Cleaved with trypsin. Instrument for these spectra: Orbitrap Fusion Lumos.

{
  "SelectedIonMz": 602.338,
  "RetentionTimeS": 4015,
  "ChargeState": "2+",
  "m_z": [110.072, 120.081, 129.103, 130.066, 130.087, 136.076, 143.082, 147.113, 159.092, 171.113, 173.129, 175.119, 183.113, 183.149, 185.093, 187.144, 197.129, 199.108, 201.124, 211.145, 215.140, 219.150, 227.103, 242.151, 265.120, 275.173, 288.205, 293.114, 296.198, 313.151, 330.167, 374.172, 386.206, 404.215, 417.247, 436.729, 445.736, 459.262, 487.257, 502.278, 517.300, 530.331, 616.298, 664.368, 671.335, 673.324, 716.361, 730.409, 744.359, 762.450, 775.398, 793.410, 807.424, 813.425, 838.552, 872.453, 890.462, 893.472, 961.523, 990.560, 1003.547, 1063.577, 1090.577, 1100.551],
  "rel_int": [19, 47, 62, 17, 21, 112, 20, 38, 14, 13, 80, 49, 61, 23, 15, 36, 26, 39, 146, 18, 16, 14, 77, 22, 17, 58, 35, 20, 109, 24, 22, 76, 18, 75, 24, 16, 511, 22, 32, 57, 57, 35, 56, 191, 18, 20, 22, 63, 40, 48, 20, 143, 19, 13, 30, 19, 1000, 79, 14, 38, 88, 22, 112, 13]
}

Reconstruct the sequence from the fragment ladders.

The precursor ion (m/z 602.338, charge 2+) has a neutral mass of 1202.661 Da.

Series: y; read from: C-terminus; start: water plus a proton (19.018):
y1 147.113: +128.095 = K
y? 275.173: +128.060 = possibly Q, or A + G
y? 404.215: +129.042 = E
y? 517.300: +113.085 = L/I
y? 664.368: +147.068 = F
y? 793.410: +129.042 = E
y? 890.462: +97.052 = P
y? 1003.547: +113.085 = L/I
y? 1090.577: +87.030 = S
Subtracting the last y ion from MH+: 113.09 = L/I

The steps fix LSLPEFLE<gap 128.060>K, where a mass stands for residues that they leave open. Leu and Ile weigh the same, so both are written L.

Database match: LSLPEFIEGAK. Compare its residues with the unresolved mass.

128.060 Da is GA, whose residues add up to 128.059.
Peptide mass: 1202.655 Da (calculated).

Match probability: 0.99
Fragment annotation:
m/z 120.081: Imm-F
m/z 129.103: y1-H2O
m/z 130.087: y1-NH3
m/z 147.113: y1
m/z 173.129: a2
m/z 183.113: b2-H2O
m/z 183.149: internal-LP-CO
m/z 199.108: internal-PE-CO
m/z 201.124: b2
m/z 211.145: internal-LP
m/z 227.103: internal-PE
m/z 275.173: y3
m/z 296.198: b3-H2O
m/z 374.172: internal-PEF
m/z 386.206: y4-H2O
m/z 404.215: y4
m/z 436.729: y8-H2O 2+
m/z 445.736: y8 2+
m/z 487.257: internal-LPEF
m/z 502.278: y9 2+
m/z 517.300: y5
m/z 616.298: internal-PEFIE
m/z 664.368: y6
m/z 673.324: internal-PEFIEG
m/z 775.398: y7-H2O
m/z 793.410: y7
m/z 872.453: y8-H2O
m/z 890.462: y8
m/z 1003.547: y9
m/z 1090.577: y10